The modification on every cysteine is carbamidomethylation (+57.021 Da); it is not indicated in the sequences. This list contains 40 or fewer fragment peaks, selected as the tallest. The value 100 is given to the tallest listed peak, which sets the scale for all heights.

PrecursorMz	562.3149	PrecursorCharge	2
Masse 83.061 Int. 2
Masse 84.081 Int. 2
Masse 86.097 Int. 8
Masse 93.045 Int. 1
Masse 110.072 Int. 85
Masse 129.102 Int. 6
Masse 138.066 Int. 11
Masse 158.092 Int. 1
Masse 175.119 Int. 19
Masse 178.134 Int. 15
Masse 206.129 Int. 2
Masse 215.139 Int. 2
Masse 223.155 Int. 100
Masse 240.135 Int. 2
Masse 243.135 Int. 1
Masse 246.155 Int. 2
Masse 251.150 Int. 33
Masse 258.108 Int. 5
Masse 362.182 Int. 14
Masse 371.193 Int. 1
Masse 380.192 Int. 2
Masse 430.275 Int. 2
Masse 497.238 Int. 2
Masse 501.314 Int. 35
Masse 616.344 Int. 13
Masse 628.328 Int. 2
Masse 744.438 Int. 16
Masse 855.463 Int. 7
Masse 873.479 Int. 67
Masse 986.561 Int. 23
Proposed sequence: HIEKDAALAR - confident, 99%
Modifications: none; Chemical formula: C48H82N16O15; Precursor error: +0.6 ppm; Explained intensity: 91%; Bonds covered: 8 of 9; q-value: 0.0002; Source protein: Chaperone protein ClpB (clpB, A0A1I7NUB9)
Labelled peaks: 84.081 imm K-NH3, 86.097 imm L/I, 110.072 imm H, 158.092 y(1)-NH3, 175.119 y(1), 215.139 IE-CO internal, 223.155 a(2), 243.135 IE internal, 246.155 y(2), 251.150 b(2), 258.108 DAA internal, 362.182 b(3)-H2O, 371.193 DAAL internal, 380.192 b(3), 430.275 y(4), 501.314 y(5), 616.344 y(6), 744.438 y(7), 855.463 y(8)-H2O, 873.479 y(8), 986.561 y(9)

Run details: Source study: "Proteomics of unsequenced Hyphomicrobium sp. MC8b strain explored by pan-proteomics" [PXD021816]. The biological source of the sample is Hyphomicrobium sp. MC8b. Experimental condition: strain: MC8b; material: cells; medium: mineral minimal medium; time: exponential phase; genome: PRJEB40967. Peptides were produced with trypsin as the protease. Acquisition instrument: Q Exactive HF.